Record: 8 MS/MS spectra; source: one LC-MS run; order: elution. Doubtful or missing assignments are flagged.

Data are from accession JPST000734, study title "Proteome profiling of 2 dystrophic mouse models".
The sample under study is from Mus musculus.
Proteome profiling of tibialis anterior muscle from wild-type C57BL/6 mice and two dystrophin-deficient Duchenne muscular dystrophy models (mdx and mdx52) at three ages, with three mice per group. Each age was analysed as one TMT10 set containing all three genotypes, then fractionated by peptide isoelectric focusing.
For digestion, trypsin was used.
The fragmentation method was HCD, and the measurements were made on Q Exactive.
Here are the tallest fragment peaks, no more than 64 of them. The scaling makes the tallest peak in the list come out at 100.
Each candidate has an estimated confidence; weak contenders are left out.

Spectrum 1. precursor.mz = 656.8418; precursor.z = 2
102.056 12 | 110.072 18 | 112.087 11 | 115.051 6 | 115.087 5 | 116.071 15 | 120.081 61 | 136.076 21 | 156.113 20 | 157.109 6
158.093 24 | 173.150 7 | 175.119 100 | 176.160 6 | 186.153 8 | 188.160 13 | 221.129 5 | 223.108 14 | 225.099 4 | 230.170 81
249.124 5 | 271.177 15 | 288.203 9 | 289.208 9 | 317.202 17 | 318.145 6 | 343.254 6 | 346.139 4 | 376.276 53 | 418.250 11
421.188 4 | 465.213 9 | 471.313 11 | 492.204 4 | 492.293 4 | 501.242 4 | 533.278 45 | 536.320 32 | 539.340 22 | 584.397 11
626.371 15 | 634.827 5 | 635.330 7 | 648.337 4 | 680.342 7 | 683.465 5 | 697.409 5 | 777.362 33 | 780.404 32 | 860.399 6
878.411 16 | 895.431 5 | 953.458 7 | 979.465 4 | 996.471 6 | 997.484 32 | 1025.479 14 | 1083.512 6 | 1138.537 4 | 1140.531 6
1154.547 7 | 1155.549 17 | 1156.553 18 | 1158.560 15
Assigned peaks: immonium R-NH3 = 112.087 | immonium F = 120.081 | y1-H2O = 157.109 | y1-NH3 = 158.093 | y1 = 175.119 | TF-CO internal = 221.129 | intact tag = 230.170 | TF internal = 249.124 | y2-NH3 = 271.177 | y2 = 288.203 | a1 = 289.208 | b1 = 317.202 | FD(-18.01)T internal = 346.139 | b2 = 418.250 | b3 = 533.278 | y4 = 536.320 | b4 = 680.342 | b5 = 777.362 | y6 = 780.404 | b6-H2O = 860.399 | b6 = 878.411 | y7 = 895.431 | y8 = 996.471 | a7 = 997.484 | b7 = 1025.479
Likeliest peptide: (+229.16)-STDFD(-18.01)TFLR
Confidence in the match: 0.90

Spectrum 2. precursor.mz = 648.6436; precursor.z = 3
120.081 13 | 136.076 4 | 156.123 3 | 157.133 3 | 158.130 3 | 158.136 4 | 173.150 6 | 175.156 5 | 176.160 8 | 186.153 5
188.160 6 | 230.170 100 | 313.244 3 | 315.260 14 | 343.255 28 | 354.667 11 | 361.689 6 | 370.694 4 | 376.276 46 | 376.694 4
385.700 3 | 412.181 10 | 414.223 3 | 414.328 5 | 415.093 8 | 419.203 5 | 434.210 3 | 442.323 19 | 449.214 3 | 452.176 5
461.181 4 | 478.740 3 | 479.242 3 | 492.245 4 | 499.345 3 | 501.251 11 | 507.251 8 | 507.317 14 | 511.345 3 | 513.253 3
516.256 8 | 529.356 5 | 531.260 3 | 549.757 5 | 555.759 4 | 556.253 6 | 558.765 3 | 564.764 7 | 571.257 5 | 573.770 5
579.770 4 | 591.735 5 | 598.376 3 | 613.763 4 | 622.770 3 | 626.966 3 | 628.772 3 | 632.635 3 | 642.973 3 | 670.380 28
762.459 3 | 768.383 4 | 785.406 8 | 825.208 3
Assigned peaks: immonium F = 120.081 | immonium Y = 136.076 | intact tag = 230.170 | a1 = 315.260 | b1 = 343.255 | y1 = 376.276 | y4++ = 412.181 | a2 = 414.328 | b2 = 442.323 | y5-NH3++ = 461.181 | y2 = 507.317 | b3-H2O = 511.345 | b3 = 529.356 | y7-NH3++ = 591.735 | b4-H2O = 598.376 | prec-NH3+++ = 642.973 | y3 = 670.380
Likeliest peptide: (+229.16)-LVSSENFDDYMK(+229.16) and a calcium ion in place of two protons (+37.947 Da), position not fixed by the fragments
Confidence in the match: 0.90

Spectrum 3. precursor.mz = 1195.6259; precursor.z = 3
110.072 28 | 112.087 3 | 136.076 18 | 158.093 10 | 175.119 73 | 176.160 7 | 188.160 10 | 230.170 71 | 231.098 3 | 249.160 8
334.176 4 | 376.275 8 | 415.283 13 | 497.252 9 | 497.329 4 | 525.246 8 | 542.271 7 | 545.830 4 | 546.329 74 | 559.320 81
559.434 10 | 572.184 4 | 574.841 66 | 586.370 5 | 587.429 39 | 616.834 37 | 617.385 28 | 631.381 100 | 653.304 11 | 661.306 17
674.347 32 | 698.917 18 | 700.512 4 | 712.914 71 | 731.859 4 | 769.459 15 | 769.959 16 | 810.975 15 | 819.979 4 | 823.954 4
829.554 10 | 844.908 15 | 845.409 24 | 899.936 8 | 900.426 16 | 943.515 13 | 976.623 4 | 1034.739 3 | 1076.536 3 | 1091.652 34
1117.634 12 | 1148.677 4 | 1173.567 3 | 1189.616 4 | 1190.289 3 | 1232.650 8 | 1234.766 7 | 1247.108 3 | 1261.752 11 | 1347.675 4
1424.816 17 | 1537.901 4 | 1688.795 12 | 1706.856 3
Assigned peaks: immonium R-NH3 = 112.087 | immonium Y = 136.076 | y1-NH3 = 158.093 | y1 = 175.119 | intact tag = 230.170 | TE internal = 231.098 | GLY internal = 334.176 | b3++ = 415.283 | b5++ = 546.329 | y7++ = 559.320 | a1 = 559.434 | PEDDD internal = 572.184 | b6++ = 574.841 | b1 = 587.429 | y8++ = 616.834 | b7++ = 631.381 | y5 = 661.306 | y9++ = 674.347 | b2 = 700.512 | b8++ = 712.914 | y10++ = 731.859 | b9++ = 769.459 | b9++ iso1 = 769.959 | b10-H2O++ = 810.975 | b10++ = 819.979 | b3 = 829.554 | y12++ = 844.908 | y12++ iso1 = 845.409 | y13-H2O++ = 899.936 | y13-NH3++ = 900.426 | b4 = 976.623 | b5 = 1091.652 | y7 = 1117.634 | b6 = 1148.677 | prec-NH3+++ = 1189.616 | y8 = 1232.650 | y19++ = 1247.108 | b7 = 1261.752 | y9 = 1347.675 | b8 = 1424.816 | b9 = 1537.901 | y12 = 1688.795
Likeliest peptide: (+229.16)-K(+229.16)LEFDGLYITEQPEDDDVK(+229.16)GQWDR selected as M+1
Confidence in the match: 0.99

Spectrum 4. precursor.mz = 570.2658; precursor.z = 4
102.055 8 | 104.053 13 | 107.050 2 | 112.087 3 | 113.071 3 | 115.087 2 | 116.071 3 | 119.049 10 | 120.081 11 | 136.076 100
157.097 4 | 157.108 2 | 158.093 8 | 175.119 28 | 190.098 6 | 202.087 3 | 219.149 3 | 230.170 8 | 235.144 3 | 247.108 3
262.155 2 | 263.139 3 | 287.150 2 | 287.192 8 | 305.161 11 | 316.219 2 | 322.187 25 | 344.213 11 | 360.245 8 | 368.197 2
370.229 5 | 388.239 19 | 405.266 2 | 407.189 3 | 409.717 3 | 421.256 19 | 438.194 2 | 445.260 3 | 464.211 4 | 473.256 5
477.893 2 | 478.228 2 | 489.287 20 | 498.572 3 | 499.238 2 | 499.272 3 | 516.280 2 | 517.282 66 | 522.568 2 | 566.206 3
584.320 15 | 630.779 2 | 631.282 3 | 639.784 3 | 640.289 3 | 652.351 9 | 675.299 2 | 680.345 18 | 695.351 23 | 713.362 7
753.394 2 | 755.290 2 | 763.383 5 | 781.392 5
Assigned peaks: immonium E = 102.055 | immonium M = 104.053 | immonium R-NH3 = 112.087 | immonium F = 120.081 | immonium Y = 136.076 | y1-H2O = 157.108 | y1-NH3 = 158.093 | y1 = 175.119 | intact tag = 230.170 | YV-CO internal = 235.144 | YV internal = 263.139 | b1 = 287.192 | y2-NH3 = 305.161 | y2 = 322.187 | a2 = 360.245 | b2-H2O = 370.229 | b2 = 388.239 | y3 = 421.256 | a3 = 489.287 | b3-H2O = 499.272 | b3 = 517.282 | y4 = 584.320 | a4 = 652.351 | y12-NH3++ = 675.299 | b4 = 680.345 | y5-H2O = 695.351 | y5 = 713.362 | a5 = 753.394 | b5-H2O = 763.383 | b5 = 781.392
Likeliest peptide: (+229.16)-GTEYTMSGLTTGDEYVFR with a sodium ion in place of a proton (+21.982 Da); the site is not settled
Confidence in the match: 0.90

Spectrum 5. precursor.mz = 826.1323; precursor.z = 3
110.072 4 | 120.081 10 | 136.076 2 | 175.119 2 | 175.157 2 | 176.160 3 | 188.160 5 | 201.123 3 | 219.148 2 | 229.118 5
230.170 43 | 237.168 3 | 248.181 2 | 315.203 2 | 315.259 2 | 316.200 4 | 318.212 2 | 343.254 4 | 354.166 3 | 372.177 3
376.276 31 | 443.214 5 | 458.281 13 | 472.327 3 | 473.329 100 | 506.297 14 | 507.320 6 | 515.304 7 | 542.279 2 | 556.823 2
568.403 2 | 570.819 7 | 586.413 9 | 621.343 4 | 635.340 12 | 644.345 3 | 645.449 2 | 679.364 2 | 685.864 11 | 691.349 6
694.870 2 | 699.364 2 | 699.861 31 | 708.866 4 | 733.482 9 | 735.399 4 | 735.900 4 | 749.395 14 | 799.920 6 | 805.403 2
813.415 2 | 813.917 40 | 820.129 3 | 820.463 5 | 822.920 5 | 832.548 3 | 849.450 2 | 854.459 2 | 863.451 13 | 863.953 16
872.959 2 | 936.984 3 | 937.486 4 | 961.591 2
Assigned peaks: none
Likeliest peptide: unidentified

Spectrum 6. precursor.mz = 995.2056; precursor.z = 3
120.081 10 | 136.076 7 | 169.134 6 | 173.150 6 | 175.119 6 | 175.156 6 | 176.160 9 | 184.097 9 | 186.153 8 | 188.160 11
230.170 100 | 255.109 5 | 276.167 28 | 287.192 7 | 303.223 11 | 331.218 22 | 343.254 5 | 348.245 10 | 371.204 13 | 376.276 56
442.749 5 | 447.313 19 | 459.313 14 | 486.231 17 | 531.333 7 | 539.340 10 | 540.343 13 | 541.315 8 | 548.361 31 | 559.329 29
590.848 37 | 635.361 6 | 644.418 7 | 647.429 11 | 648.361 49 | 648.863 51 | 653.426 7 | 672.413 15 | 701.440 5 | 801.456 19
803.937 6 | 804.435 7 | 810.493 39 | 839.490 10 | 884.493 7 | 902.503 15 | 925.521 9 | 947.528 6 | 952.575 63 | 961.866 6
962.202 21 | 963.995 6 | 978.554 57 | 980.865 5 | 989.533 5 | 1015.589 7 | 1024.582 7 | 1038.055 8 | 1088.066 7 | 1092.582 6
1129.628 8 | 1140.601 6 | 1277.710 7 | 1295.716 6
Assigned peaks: immonium F = 120.081 | immonium Y = 136.076 | intact tag = 230.170 | a1 = 303.223 | b1 = 331.218 | DRV internal = 371.204 | y1 = 376.276 | b5-H2O++ = 442.749 | y2 = 447.313 | VDDR internal = 486.231 | a2 = 531.333 | b2-H2O = 541.315 | y3 = 548.361 | b2 = 559.329 | y8++ = 590.848 | a3 = 644.418 | y4 = 647.429 | y9++ = 648.361 | y9++ iso1 = 648.863 | b3 = 672.413 | b4 = 801.456 | y12++ = 803.937 | y12++ iso1 = 804.435 | y5 = 810.493 | b5-H2O = 884.493 | b5 = 902.503 | y6 = 925.521 | prec-NH3+++ = 989.533 | b6 = 1015.589 | y7 = 1024.582 | b7 = 1129.628 | y9-H2O = 1277.710 | y9 = 1295.716
Likeliest peptide: (+229.16)-TK(+100.02)IETLNFTPVDDRVDYVTAK(+229.16)
Confidence in the match: 0.90

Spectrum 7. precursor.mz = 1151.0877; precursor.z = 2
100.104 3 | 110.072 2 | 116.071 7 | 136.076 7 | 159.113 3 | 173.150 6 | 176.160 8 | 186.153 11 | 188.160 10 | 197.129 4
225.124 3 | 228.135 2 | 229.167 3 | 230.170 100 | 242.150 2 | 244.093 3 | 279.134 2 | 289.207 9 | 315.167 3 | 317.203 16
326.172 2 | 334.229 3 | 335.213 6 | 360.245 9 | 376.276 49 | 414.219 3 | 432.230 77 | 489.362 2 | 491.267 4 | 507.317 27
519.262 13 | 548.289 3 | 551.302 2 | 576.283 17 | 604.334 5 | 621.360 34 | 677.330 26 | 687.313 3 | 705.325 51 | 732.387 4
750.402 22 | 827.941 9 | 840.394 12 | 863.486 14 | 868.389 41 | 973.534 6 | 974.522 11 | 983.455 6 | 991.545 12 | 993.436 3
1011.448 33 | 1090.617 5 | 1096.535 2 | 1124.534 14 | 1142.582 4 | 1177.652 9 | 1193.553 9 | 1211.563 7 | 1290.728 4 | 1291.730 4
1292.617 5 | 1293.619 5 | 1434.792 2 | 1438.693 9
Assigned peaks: immonium Y = 136.076 | VQ internal = 228.135 | intact tag = 230.170 | QI internal = 242.150 | EN internal = 244.093 | a1 = 289.207 | SVQ internal = 315.167 | b1 = 317.203 | y1 = 376.276 | b2-H2O = 414.219 | b2 = 432.230 | a3 = 491.267 | y2 = 507.317 | b3 = 519.262 | a4 = 548.289 | b4 = 576.283 | y3-NH3 = 604.334 | y3 = 621.360 | a5 = 677.330 | b5-H2O = 687.313 | b5 = 705.325 | y4-H2O = 732.387 | y4 = 750.402 | a6 = 840.394 | y5 = 863.486 | b6 = 868.389 | y6-H2O = 973.534 | y6-NH3 = 974.522 | a7 = 983.455 | y6 = 991.545 | b7-H2O = 993.436 | b7 = 1011.448 | y7 = 1090.617 | a8 = 1096.535 | b8 = 1124.534 | prec-NH3++ = 1142.582 | y8 = 1177.652 | b9-H2O = 1193.553 | b9 = 1211.563 | y9 = 1290.728 | y9 iso1 = 1291.730 | b10-H2O = 1292.617 | b10-H2O iso1 = 1293.619 | b11 = 1438.693
Likeliest peptide: (+229.16)-SDSGEYE(+14.02)LSVQIENMK(+229.16)
Confidence in the match: 0.90

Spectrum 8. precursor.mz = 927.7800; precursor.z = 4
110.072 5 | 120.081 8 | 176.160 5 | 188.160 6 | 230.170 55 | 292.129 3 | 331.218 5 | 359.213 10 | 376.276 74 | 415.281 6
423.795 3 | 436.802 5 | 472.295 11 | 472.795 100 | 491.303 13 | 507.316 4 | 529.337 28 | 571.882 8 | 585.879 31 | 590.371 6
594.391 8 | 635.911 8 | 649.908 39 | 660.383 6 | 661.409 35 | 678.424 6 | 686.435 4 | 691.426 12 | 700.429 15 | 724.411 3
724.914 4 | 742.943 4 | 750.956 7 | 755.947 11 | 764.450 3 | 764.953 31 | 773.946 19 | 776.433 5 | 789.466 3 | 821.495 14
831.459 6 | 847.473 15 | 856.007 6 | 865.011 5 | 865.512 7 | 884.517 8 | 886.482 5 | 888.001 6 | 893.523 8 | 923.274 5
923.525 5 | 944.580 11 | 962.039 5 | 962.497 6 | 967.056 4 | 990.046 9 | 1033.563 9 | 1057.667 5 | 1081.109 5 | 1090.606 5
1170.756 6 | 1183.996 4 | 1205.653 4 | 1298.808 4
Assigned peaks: immonium F = 120.081 | intact tag = 230.170 | SGF internal = 292.129 | a1 = 331.218 | b1 = 359.213 | y1 = 376.276 | b3++ = 415.281 | b2 = 472.295 | b4++ = 472.795 | y2 = 491.303 | b5++ = 529.337 | b6++ = 585.879 | y3 = 590.371 | b7++ = 649.908 | y8++ = 660.383 | y4 = 661.409 | b8-H2O++ = 691.426 | b8++ = 700.429 | y9++ = 724.411 | y9++ iso1 = 724.914 | b9-H2O++ = 755.947 | b9++ = 764.953 | y10++ = 773.946 | y5 = 776.433 | b10++ = 821.495 | y11++ = 831.459 | y6 = 847.473 | b11-H2O++ = 856.007 | b11++ = 865.011 | b11++ iso1 = 865.512 | b12-H2O++ = 884.517 | y12++ = 888.001 | b12++ = 893.523 | prec-NH3++++ = 923.274 | prec-NH3++++ iso1 = 923.525 | b4 = 944.580 | y7 = 962.497 | b13++ = 967.056 | y14++ = 990.046 | y15++ = 1033.563 | b5 = 1057.667 | b15++ = 1081.109 | b6 = 1170.756 | b7 = 1298.808
Likeliest peptide: (+229.16)-ELK(+229.16)DLLQTELSGFLDVQK(+229.16)DADAVDK(+229.16) selected as M+1
Confidence in the match: 0.99